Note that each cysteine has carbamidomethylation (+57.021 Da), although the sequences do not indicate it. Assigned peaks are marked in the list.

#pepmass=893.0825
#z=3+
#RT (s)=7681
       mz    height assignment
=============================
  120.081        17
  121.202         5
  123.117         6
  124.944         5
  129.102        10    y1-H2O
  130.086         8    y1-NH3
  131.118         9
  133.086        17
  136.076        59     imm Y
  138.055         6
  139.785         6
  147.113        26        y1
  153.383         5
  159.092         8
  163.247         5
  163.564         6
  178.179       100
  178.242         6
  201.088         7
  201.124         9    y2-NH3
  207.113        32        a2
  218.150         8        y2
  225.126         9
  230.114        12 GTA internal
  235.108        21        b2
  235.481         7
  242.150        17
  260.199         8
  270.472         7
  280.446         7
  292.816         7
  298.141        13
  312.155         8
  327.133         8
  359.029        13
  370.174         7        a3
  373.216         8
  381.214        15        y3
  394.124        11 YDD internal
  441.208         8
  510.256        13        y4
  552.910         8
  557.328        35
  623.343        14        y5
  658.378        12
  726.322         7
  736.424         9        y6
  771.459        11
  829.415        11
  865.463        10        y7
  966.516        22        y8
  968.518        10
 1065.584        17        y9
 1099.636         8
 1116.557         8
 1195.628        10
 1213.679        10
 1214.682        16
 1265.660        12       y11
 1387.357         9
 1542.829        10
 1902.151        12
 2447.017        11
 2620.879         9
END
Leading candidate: AYYDDPN[+0.9840]GTALTQ[+0.9840]AEVTELIEYAK (prob. 45%) / AYYDDPN[+0.9840]GTALTQAEVTELIEYAK isolated at M+1 (prob. 30%) / anything else (prob. 25%)
Measured neutral mass: 2676.226 Da

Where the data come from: For digestion, trypsin was used. MS/MS on Orbitrap Fusion Lumos, fragmentation by HCD.